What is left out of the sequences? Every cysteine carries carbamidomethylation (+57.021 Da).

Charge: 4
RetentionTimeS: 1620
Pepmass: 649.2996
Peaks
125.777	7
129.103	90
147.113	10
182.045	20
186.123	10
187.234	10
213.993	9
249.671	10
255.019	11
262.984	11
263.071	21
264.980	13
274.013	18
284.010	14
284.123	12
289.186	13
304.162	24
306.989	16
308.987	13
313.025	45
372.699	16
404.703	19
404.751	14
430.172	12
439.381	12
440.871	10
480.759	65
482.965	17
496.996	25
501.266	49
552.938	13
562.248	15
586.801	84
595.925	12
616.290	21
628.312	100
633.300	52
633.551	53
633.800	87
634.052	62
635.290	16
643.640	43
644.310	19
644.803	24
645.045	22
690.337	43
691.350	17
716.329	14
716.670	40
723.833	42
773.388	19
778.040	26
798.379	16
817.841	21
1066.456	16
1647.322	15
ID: DM[Oxidation]GKMLGGDEEKDPDAAKKEEER (85%); or another sequence or form (15%)
Formula: C104H172N30O43S2 | Calculated monoisotopic mass: 2593.1636 Da | Matched intensity: 50% | Protein's organism: Homo sapiens | Precursor neutral mass: 2593.169 Da
Ion assignments:
m/z 263.07: b2
m/z 284.12: int(PDA)
m/z 304.16: y2
m/z 430.17: b4-H2O
m/z 480.76: y8^2
m/z 562.25: y4
m/z 586.80: y10^2
m/z 628.31: b6-CH4SO
m/z 633.30: p-CH4SO^4
m/z 633.55: p-CH4SO^4 M+1
m/z 633.80: p-CH4SO^4 M+2
m/z 634.05: p-CH4SO^4 M+3
m/z 644.31: y11^2
m/z 644.80: p-H2O^4
m/z 645.05: p-NH3^4
m/z 690.34: y5
m/z 716.33: y19^3
m/z 778.04: y21^3
m/z 817.84: b15^2

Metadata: This sample is of Homo sapiens origin. The proteins had been digested by trypsin. MS/MS fragmentation: HCD.